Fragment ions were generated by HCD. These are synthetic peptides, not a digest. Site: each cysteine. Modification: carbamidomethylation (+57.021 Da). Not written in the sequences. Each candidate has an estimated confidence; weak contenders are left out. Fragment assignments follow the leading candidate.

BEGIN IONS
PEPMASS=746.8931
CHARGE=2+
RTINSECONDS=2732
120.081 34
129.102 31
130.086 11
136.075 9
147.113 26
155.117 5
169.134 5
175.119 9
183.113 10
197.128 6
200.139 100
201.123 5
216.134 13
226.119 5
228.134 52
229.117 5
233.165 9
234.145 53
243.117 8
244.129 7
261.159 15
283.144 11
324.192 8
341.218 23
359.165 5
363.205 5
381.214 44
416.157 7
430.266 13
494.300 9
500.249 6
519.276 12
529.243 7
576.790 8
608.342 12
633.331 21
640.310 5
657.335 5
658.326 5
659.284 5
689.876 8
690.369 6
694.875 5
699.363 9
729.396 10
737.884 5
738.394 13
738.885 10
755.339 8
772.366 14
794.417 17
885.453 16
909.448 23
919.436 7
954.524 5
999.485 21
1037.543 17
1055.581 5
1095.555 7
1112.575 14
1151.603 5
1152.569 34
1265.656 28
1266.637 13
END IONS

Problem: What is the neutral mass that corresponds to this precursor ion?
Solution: Applying (m/z − 1.00728) × 2 yields 1491.772 Da.

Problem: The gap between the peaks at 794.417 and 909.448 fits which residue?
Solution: The separation is 115.031, consistent with aspartate (D) at residue mass 115.027.

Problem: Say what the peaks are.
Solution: 120.081 imm F | 129.102 y1-H2O | 130.086 y1-NH3 | 147.113 y1 | 200.139 a2 | 201.123 internal LD-CO | 216.134 y2-H2O | 228.134 b2 | 229.117 internal LD | 233.165 internal IF-CO | 234.145 y2 | 244.129 internal DK | 261.159 internal IF | 324.192 b3-NH3 | 341.218 b3 | 363.205 y3-H2O | 381.214 y3 | 416.157 internal DWN | 494.300 y4 | 500.249 b8²⁺ | 519.276 y8²⁺ | 529.243 internal DWNI | 576.790 y9²⁺ | 608.342 y5 | 633.331 y10²⁺ | 689.876 y11²⁺ | 699.363 b6 | 737.884 precursor-H2O²⁺ | 794.417 y6 | 885.453 b7 | 909.448 y7 | 999.485 b8 | 1037.543 y8 | 1095.555 b9-NH3 | 1112.575 b9 | 1152.569 y9 | 1265.656 y10

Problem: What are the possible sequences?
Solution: NLLDKDWNIFSK
Est. probability: 99%

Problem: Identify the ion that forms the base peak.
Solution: m/z 200.139 is identified as a2, representing the first 2 residues (NL), charge 1+, minus CO.

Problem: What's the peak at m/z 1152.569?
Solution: m/z 1152.569 is labelled y9, which refers to the last 9 residues (DKDWNIFSK), charge 1+.

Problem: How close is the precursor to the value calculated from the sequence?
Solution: That is an error of -0.4 ppm, since the calculated m/z is 746.8934.